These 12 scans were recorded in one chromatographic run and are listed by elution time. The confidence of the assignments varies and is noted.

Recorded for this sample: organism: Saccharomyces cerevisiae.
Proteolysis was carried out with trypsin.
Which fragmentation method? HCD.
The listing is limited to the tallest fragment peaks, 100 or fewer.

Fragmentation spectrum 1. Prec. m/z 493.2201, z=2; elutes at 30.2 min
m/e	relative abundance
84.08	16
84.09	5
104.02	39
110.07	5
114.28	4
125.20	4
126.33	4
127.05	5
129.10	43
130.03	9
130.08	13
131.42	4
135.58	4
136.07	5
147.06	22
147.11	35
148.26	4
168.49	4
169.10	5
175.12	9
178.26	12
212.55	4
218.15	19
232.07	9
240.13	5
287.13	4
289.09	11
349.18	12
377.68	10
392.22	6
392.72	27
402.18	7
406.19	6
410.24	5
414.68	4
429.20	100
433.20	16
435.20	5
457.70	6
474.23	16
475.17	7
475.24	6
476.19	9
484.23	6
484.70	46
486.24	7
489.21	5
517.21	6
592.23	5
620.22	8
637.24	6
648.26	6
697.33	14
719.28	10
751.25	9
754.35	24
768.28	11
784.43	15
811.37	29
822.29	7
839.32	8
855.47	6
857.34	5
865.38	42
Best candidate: C[+71.0371]GGPNHMAK
Chance of being right: 90%
Explained peaks: y1+ = 147.11 | y2+ = 218.15 | y3+ = 349.18 | y4+ = 486.24 | y6+ = 697.33 | y7+ = 754.35 | y7++ = 377.68 | y8+ = 811.37 | y8++ = 406.19 | b2+ = 232.07 | b3+ = 289.09 | b6+ = 637.24 | b7+ = 768.28 | b8+ = 839.32 | y1-H2O+ = 129.10 | y1-NH3+ = 130.08 | b6-NH3+ = 620.22 | b7-NH3+ = 751.25 | b8-NH3+ = 822.29 | a1+ = 147.06 | parent-NH3++ = 484.70 | immonium K-NH3 = 84.08 | immonium H = 110.07

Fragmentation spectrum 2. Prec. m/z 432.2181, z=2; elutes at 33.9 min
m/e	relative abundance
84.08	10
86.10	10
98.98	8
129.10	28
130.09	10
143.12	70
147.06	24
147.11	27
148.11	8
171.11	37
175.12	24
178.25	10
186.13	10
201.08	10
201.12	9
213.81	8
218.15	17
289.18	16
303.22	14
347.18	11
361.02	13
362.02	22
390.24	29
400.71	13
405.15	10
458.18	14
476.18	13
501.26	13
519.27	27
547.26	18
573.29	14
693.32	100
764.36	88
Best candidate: VAC[+71.0371]ETAAK
Chance of being right: 90%
Explained peaks: y1+ = 147.11 | y2+ = 218.15 | y3+ = 289.18 | y4+ = 390.24 | y5+ = 519.27 | y6+ = 693.32 | y7+ = 764.36 | b2+ = 171.11 | y1-H2O+ = 129.10 | y1-NH3+ = 130.09 | y2-NH3+ = 201.12 | y5-H2O+ = 501.26 | a2+ = 143.12 | internal AC[+71.0371]ET = 476.18 | immonium K-NH3 = 84.08

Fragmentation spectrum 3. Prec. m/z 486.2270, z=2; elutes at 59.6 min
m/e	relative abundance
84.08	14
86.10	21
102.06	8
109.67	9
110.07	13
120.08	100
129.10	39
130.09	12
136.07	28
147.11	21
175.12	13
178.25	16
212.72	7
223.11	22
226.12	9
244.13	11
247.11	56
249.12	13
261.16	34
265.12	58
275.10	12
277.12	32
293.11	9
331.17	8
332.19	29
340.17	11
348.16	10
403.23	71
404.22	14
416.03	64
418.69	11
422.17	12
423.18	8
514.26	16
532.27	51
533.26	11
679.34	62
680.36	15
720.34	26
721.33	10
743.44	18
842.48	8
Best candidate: EYFEAANK
Chance of being right: 99%
Explained peaks: y1+ = 147.11 | y2+ = 261.16 | y3+ = 332.19 | y4+ = 403.23 | y5+ = 532.27 | y6+ = 679.34 | y6++ = 340.17 | b2+ = 293.11 | y1-H2O+ = 129.10 | y1-NH3+ = 130.09 | y2-NH3+ = 244.13 | y5-H2O+ = 514.26 | y6-H2O++ = 331.17 | b2-H2O+ = 275.10 | b3-H2O+ = 422.17 | a1+ = 102.06 | a2+ = 265.12 | internal FE-CO = 249.12 | internal FE = 277.12 | immonium K-NH3 = 84.08 | immonium F = 120.08 | immonium Y = 136.07

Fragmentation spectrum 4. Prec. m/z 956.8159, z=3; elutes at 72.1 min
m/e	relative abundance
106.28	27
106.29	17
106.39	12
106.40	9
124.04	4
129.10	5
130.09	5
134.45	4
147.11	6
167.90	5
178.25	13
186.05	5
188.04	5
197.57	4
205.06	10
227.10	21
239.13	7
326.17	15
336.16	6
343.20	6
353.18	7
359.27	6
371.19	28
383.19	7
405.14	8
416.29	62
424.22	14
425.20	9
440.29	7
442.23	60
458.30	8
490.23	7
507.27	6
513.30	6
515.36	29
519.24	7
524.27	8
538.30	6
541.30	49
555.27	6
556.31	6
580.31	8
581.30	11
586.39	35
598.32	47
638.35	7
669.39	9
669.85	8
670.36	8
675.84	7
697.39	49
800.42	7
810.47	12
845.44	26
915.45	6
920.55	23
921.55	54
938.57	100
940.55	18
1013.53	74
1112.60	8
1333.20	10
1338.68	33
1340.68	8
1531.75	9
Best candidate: GM[Oxidation]AELNVQESKVEVPEVPAPTKNEEK
Chance of being right: 90%
Explained peaks: y1+ = 147.11 | y4+ = 519.24 | y7+ = 845.44 | y9+ = 1013.53 | y9++ = 507.27 | y10+ = 1112.60 | y12+ = 1338.68 | y12++ = 669.85 | b2+ = 205.06 | b4+ = 405.14 | y1-H2O+ = 129.10 | y1-NH3+ = 130.09

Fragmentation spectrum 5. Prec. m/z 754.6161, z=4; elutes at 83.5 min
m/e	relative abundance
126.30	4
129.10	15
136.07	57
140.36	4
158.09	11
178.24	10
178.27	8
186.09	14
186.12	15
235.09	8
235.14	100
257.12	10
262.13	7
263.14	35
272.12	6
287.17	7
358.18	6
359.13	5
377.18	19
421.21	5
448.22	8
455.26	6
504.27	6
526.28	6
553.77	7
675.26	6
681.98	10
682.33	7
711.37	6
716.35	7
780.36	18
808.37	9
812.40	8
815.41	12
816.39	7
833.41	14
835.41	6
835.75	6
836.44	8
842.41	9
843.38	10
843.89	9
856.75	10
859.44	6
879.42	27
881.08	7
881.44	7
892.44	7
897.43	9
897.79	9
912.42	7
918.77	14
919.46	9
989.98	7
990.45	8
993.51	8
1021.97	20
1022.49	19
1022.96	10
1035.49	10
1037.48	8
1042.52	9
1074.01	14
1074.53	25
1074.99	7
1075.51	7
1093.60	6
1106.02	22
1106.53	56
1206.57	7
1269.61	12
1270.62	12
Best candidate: YVNAATGKPAPM[Oxidation]ISDDVYNIVM[Oxidation]ENKDK
Chance of being right: 90%
Explained peaks: y2+ = 262.13 | y4+ = 504.27 | y6+ = 780.36 | y7+ = 879.42 | y9++ = 553.77 | y10+ = 1269.61 | y14++ = 843.38 | y17++ = 1021.97 | y19++ = 1106.02 | y23+++ = 856.75 | b2+ = 263.14 | b3+ = 377.18 | b4+ = 448.22 | b25+++ = 918.77 | y1-H2O+ = 129.10 | a2+ = 235.14 | internal NA-CO = 158.09 | internal NA = 186.09 | internal GK = 186.12 | internal NAA = 257.12 | internal TGK = 287.17 | internal PM[Oxidation]I = 358.18 | immonium Y = 136.07 | y19++ 13C = 1106.53 | y10+ 13C = 1270.62

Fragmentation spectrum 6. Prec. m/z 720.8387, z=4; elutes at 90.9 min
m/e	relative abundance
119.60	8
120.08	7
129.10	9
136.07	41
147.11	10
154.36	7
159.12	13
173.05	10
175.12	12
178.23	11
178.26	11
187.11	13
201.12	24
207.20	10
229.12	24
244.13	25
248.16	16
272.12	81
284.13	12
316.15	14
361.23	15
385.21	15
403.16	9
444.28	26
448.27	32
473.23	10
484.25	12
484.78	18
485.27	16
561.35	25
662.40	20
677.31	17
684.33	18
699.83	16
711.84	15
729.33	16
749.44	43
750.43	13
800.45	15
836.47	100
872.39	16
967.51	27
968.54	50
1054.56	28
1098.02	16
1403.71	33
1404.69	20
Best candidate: DGVLDSVTDQDSKDSTYSMSSTLSLTK
Chance of being right: 99%
Explained peaks: y1+ = 147.11 | y2+ = 248.16 | y4+ = 448.27 | y5+ = 561.35 | y6+ = 662.40 | y7+ = 749.44 | y8+ = 836.47 | y9+ = 967.51 | y9++ = 484.25 | y10+ = 1054.56 | y20++ = 1098.02 | b2+ = 173.05 | b3+ = 272.12 | b4+ = 385.21 | y1-H2O+ = 129.10 | b14-H2O++ = 729.33 | a3+ = 244.13 | internal SV = 187.11 | internal VT = 201.12 | internal LD = 229.12 | internal LDS = 316.15 | immonium Y = 136.07

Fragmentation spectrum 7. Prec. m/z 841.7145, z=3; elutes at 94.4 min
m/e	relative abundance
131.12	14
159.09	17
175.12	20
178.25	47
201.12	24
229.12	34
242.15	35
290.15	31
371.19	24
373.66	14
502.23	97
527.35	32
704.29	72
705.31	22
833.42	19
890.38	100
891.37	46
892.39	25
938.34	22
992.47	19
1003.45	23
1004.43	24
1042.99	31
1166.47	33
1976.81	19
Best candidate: IQEVPHEGPMC[+71.0371]DLLWSDPDDR
Chance of being right: 75%
Also possible: LQEVPHEGPMC[+71.0371]DLLWSDPDDR (15%)
The sequence fits with Ile and with Leu.
Explained peaks (top candidate): y1+ = 175.12 | y2+ = 290.15 | y4+ = 502.23 | y6+ = 704.29 | y8+ = 1003.45 | b2+ = 242.15 | b3+ = 371.19 | b7+ = 833.42 | internal EV-CO = 201.12 | internal EV = 229.12 | immonium W = 159.09

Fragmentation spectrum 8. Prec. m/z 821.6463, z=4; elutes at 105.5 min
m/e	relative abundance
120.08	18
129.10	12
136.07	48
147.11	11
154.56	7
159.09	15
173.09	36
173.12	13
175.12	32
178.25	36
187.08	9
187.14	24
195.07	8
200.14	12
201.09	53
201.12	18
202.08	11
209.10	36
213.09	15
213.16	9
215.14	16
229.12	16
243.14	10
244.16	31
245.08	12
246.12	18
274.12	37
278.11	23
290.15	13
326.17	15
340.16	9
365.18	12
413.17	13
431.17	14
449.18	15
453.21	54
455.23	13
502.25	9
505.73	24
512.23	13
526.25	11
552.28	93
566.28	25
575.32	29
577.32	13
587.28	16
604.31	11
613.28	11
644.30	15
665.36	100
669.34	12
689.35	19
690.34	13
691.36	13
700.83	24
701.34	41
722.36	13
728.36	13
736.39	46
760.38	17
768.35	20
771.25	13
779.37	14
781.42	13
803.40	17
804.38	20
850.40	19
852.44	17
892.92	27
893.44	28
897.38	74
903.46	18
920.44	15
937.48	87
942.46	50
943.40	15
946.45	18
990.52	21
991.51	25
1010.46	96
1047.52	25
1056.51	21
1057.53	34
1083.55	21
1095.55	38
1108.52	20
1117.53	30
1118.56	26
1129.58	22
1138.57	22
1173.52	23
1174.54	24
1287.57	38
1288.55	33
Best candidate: HAPM[Oxidation]ISDEIYNIVM[Oxidation]ENKDTLNSAIVYDR
Chance of being right: 99%
Explained peaks: y1+ = 175.12 | y2+ = 290.15 | y3+ = 453.21 | y4+ = 552.28 | y5+ = 665.36 | y6+ = 736.39 | y8+ = 937.48 | y15++ = 892.92 | y16++ = 942.46 | b2+ = 209.10 | b5+ = 566.28 | b7+ = 768.35 | b8+ = 897.38 | b9+ = 1010.46 | b9++ = 505.73 | b10+ = 1173.52 | b11+ = 1287.57 | b12++ = 700.83 | b19++ = 1117.53 | y8-NH3+ = 920.44 | y12-NH3++ = 689.35 | y18-NH3++ = 1047.52 | b19-H2O++ = 1108.52 | internal TL-CO = 187.14 | internal IS = 201.12 | internal NS = 202.08 | internal TL = 215.14 | internal YN = 278.11 | immonium Y = 136.07 | b10+ 13C = 1174.54

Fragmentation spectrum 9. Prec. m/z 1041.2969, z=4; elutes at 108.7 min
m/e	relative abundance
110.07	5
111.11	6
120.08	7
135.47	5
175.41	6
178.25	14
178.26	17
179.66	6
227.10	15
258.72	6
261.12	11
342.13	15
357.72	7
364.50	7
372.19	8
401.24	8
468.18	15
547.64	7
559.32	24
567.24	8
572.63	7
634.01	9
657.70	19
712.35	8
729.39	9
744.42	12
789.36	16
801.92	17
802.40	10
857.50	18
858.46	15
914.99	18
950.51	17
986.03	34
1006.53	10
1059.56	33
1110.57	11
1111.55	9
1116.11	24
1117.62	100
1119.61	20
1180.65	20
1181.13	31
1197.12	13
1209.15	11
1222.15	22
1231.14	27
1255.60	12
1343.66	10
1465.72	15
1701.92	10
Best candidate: LASDHQHPQLQPIHILAAFIETPEDGSVPYLQNLIEK
Chance of being right: 90%
Explained peaks: y6+ = 744.42 | y7+ = 857.50 | y9+ = 1117.62 | y9++ = 559.32 | b7+ = 789.36 | b11+ = 1255.60 | b14++ = 801.92 | b15++ = 858.46 | b15+++ = 572.63 | b16++ = 914.99 | b17++ = 950.51 | b17+++ = 634.01 | b18++ = 986.03 | b18+++ = 657.70 | b19++ = 1059.56 | b20++ = 1116.11 | b21++ = 1180.65 | b22++ = 1231.14 | y13-H2O++ = 729.39 | b22-H2O++ = 1222.15 | internal PE = 227.10 | internal PY = 261.12 | internal PED = 342.13 | immonium H = 110.07 | immonium F = 120.08

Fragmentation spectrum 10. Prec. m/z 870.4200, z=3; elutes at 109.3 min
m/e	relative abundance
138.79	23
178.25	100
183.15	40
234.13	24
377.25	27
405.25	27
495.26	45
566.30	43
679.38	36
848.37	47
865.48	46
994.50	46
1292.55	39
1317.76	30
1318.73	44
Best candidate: ATGQEM[Oxidation]DVVSEEPLIEWLAANYK
Chance of being right: 60%
Also possible: other (40%)
Explained peaks: y4+ = 495.26 | y5+ = 566.30 | y6+ = 679.38 | y7+ = 865.48 | y8+ = 994.50 | b12+ = 1292.55

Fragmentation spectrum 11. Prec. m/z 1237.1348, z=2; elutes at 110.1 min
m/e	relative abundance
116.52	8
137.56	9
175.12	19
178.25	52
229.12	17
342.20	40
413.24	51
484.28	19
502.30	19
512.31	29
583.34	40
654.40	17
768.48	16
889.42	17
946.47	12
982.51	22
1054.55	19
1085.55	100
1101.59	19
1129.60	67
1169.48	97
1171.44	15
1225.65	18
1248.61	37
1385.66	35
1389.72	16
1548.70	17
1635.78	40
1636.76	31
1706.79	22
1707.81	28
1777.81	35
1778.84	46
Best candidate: DLLAVAIAASYHYPEIEDLVDR
Chance of being right: 99%
Explained peaks: y1+ = 175.12 | y4+ = 502.30 | y9+ = 1085.55 | y10+ = 1248.61 | y11+ = 1385.66 | y13+ = 1635.78 | y14+ = 1706.79 | y15+ = 1777.81 | y15++ = 889.42 | b2+ = 229.12 | b3+ = 342.20 | b4+ = 413.24 | b5+ = 512.31 | b6+ = 583.34 | b12+ = 1225.65 | y4-H2O+ = 484.28 | y14+ 13C = 1707.81

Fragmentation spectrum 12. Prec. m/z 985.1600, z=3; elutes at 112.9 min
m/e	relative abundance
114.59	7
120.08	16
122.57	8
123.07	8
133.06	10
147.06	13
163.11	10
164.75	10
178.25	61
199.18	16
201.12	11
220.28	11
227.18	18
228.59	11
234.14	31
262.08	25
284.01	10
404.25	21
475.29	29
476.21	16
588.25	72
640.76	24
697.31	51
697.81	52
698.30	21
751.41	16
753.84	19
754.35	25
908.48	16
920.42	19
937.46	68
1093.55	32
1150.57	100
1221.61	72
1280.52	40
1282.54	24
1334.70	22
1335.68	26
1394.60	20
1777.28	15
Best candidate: NM[+15.9949]ITGTSQADC[+71.0371]AILIIAGGVGEFEAGISK
Chance of being right: 90%
Explained peaks: y2+ = 234.14 | y4+ = 404.25 | y5+ = 475.29 | y7+ = 751.41 | y9+ = 937.46 | y11+ = 1093.55 | y12+ = 1150.57 | y13+ = 1221.61 | y14+ = 1334.70 | b2+ = 262.08 | b4+ = 476.21 | b9+ = 920.42 | b12+ = 1280.52 | internal IL-CO = 199.18 | internal IS = 201.12 | internal IL = 227.18 | immonium F = 120.08